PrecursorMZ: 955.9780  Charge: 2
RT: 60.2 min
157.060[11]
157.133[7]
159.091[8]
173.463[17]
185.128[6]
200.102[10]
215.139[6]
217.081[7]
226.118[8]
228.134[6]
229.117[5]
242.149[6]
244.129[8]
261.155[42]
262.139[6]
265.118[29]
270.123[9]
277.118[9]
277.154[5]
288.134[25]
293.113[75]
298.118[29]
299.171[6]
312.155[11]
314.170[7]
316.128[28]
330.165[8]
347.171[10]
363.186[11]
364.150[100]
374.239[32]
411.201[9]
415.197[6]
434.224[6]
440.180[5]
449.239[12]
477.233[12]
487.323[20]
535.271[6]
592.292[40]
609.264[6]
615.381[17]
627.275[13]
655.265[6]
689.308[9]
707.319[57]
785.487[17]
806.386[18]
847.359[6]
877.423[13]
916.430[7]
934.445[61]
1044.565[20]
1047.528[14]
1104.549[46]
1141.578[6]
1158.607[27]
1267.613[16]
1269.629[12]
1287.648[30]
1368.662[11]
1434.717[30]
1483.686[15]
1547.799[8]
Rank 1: YEALFENSGDGIQIINK (99%)
Mods: none
Theoretical neutral mass: 1909.9422 Da
Error: -0.4 ppm
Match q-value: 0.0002
Annotation: 261.155 is y2, 374.239 is y3, 487.323 is y4, 615.381 is y5, 785.487 is y7, 1044.565 is y10, 1158.607 is y11, 1287.648 is y12, 1434.717 is y13, 1547.799 is y14, 293.113 is b2, 364.150 is b3, 477.233 is b4, 244.129 is y2-NH3, 1141.578 is y11-NH3, 1269.629 is y12-H2O, 265.118 is a2, 449.239 is a4, 157.133 is internal AL-CO, 185.128 is internal AL, 228.134 is internal IN, 242.149 is internal IQ, 277.118 is internal FE, 299.171 is internal GIQ, 314.170 is internal EAL

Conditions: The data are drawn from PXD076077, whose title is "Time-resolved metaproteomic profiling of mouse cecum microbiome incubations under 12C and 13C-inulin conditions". Peptides were generated by digestion with trypsin. Note that the data were acquired on Orbitrap Fusion with HCD fragmentation.